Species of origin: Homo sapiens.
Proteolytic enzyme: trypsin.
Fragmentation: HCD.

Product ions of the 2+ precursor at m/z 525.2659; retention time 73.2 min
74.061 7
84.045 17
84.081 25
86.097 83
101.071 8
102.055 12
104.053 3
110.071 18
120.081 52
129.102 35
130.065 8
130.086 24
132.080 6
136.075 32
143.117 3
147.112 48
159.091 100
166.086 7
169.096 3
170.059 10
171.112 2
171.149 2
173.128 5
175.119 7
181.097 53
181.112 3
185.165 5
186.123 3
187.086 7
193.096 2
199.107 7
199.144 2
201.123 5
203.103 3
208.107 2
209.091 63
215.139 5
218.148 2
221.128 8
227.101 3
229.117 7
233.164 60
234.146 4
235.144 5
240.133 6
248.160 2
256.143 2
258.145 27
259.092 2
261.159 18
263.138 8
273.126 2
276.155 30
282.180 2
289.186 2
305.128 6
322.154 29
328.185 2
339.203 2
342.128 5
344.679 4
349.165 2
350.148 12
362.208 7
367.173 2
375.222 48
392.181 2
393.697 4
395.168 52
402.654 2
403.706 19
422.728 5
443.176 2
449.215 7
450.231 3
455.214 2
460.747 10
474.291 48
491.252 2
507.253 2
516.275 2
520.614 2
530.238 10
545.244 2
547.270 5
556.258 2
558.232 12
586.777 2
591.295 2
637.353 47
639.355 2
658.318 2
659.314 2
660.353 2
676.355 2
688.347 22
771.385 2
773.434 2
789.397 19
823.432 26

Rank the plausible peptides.
* EPWYVVEK | 0.90

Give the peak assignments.
* 159.091 = imm(W)
* 209.091 = b2-H2O
* 395.168 = b3-H2O
* 147.112 = y1
* 474.291 = y4
* 375.222 = y3
* 637.353 = y5
* 129.102 = y1-H2O
* 136.075 = imm(Y)
* 276.155 = y2
* 322.154 = int. WY-CO
* 258.145 = y2-H2O
* 823.432 = y6
* 84.081 = imm(K-NH3)
* 130.086 = y1-NH3
* 403.706 = y6-NH3++
* 84.045 = imm(E-H2O)
* 102.055 = a1
* 350.148 = int. WY
* 558.232 = b4-H2O
* 460.747 = y7++
* 263.138 = int. YV
* 199.107 = a2
* 362.208 = int. YVV
* 449.215 = int. WYV
* 229.117 = int. VE
* 201.123 = int. VE-CO
* 235.144 = int. YV-CO
* 227.101 = b2
* 171.149 = int. VV-CO
* 199.144 = int. VV
* 328.185 = int. VVE
* 491.252 = int. YVVE

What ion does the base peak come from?
mz=159.091; ion=imm(W); description=the immonium ion of tryptophan